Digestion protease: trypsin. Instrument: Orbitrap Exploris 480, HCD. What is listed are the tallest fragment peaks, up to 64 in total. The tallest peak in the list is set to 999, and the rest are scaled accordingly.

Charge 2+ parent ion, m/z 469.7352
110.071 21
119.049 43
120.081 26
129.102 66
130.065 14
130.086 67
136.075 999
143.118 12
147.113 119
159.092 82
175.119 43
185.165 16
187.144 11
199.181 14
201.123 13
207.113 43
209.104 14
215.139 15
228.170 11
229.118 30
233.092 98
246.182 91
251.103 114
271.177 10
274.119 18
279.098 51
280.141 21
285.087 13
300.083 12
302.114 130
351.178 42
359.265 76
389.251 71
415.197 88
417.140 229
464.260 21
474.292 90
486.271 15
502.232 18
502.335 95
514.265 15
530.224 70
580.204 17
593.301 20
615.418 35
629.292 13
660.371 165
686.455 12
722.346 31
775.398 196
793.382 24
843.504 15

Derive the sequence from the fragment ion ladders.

Precursor at m/z 469.7352 and 2+, hence neutral mass 937.456 Da.

Starting from water plus a proton (19.018), the y series reads from the C-terminus:
y1 147.113: +128.095 = K
y2 246.182: +99.069 = V
y3 359.265: +113.083 = L/I
y4 474.292: +115.027 = D
y5 660.371: +186.079 = W
y6 775.398: +115.027 = D
Last y ion to whole peptide (MH+): 163.07 = Y

b fragments, read from the N-terminus, starting with one proton (1.007):
b2 279.098: +278.091 = a gap that could be D + Y, or F + M, or M + M(+15.99)
b4 580.204: +301.106 = a gap that could be D + W
From the final b ion to the whole peptide (MH+ minus water): 340.25 = an unassigned stretch

The matching sequence is YDWDLVK, which has a calculated mass of 937.455 Da. The mass differences alone cannot distinguish L from I.

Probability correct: 0.99
Fragment assignments: y1-H2O+ at 129.102 | y1-NH3+ at 130.086 | Y immonium at 136.075 | y1+ at 147.113 | W immonium at 159.092 | DL-CO internal at 201.123 | y2-H2O+ at 228.170 | DL internal at 229.118 | y2+ at 246.182 | a2+ at 251.103 | DW-CO internal at 274.119 | b2+ at 279.098 | DW internal at 302.114 | y3+ at 359.265 | WDL internal at 415.197 | DWD internal at 417.140 | y4+ at 474.292 | WDLV internal at 514.265 | DWDL internal at 530.224 | b4+ at 580.204 | y5+ at 660.371 | y6+ at 775.398